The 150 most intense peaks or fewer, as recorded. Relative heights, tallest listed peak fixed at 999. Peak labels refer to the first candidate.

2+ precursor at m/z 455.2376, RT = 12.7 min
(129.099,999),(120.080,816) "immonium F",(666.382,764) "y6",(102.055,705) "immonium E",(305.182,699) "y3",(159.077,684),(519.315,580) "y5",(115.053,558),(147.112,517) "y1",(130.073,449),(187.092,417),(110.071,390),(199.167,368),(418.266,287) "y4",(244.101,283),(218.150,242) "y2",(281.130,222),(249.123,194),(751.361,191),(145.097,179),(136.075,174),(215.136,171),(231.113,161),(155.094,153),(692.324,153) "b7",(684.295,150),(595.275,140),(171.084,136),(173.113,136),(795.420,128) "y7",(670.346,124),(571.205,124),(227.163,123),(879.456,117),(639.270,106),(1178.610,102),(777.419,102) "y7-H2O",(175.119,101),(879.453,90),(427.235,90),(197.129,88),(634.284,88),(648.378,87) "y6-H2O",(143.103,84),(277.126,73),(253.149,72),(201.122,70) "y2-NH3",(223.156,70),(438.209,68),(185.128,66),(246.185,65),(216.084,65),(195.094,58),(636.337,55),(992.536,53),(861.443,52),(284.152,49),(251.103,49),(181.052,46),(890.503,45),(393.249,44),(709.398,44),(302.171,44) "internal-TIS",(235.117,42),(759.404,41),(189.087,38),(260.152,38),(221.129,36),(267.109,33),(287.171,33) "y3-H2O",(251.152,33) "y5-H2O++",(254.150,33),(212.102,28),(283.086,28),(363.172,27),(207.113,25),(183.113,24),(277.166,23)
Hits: {"GGEFTISAK": 0.99}
Chemical formula: C40H64N10O14
Monoisotopic mass: 908.4603 Da
Precursor error: +0.3 ppm
Matched intensity: 37%
Bond coverage: 7 of 8
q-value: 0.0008
Residues the ladder does not order: none
Probable co-eluting peptide: DAGEIKDDGAFVK, charge 3, m/z 455.56; its peaks: y3 393.249, y6 636.337, y7 751.361, y8 879.456, y9 992.536, y11 1178.610

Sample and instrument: The digesting enzyme was trypsin.